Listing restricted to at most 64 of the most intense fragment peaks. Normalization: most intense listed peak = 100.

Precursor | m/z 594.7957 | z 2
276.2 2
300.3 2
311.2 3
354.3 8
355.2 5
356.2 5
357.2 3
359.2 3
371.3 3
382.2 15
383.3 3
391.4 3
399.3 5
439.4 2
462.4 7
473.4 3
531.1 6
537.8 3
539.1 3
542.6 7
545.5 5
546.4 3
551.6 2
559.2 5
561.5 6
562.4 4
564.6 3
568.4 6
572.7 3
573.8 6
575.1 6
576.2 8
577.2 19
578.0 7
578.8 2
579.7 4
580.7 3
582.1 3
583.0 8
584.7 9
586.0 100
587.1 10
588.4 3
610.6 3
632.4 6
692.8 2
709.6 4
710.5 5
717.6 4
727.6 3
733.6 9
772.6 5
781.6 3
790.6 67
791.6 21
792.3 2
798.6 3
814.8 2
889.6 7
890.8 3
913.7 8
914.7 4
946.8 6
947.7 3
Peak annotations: 391.4 [y3], 462.4 [y4], 561.5 [y5], 632.4 [y6], 733.6 [y7], 790.6 [y8], 889.6 [y9], 946.8 [y10], 300.3 [b4], 399.3 [b5], 727.6 [b9], 798.6 [b10], 913.7 [b11], 772.6 [y8-H2O], 382.2 [b5-NH3], 439.4 [b6-NH3], 709.6 [b9-H2O], 710.5 [b9-NH3], 781.6 [b10-NH3], 371.3 [a5], 586.0 [precursor-H2O 2+], 383.3 [b5-NH3 iso1], 791.6 [y8 iso1], 890.8 [y9 iso1], 914.7 [b11 iso1], 947.7 [y10 iso1]
Assignment: AGNGVGTAVADEK (0.99)
Calculated mass: 1187.5782 Da; Mass error: -1.2 ppm; Share of listed intensity explained: 63%; Cleavages seen: 9 of 12; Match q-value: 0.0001; Protein: Plastid lipid-associated protein/fibrillin conserved domain-containing protein (SELMODRAFT_156313, D8SL39); Species: Selaginella moellendorffii; Order not fixed by the main ion series: A1-N3, E12-K13

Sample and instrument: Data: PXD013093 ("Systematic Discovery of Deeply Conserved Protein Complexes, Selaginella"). Sampled organism(s): Selaginella moellendorffii. Native extract in Tris/NaCl/NP40 buffer; SEC or triple-column ion exchange (PolyWax, PolyWax, PolyCAT) HPLC fractionation; SP3 or ultrafiltration buffer exchange, reduction/alkylation, trypsin digest, C18 desalting; 75 min data-dependent LC-MS/MS on Orbitrap Fusion/Lumos. Experimental condition: run type: fraction series; material: green tissue; extract: native protein extract, size exclusion chromatography; fraction: SEC fraction 20. The protease here was trypsin. Acquired on Orbitrap Fusion Lumos. Fragment m/z values are accurate only to about 0.5.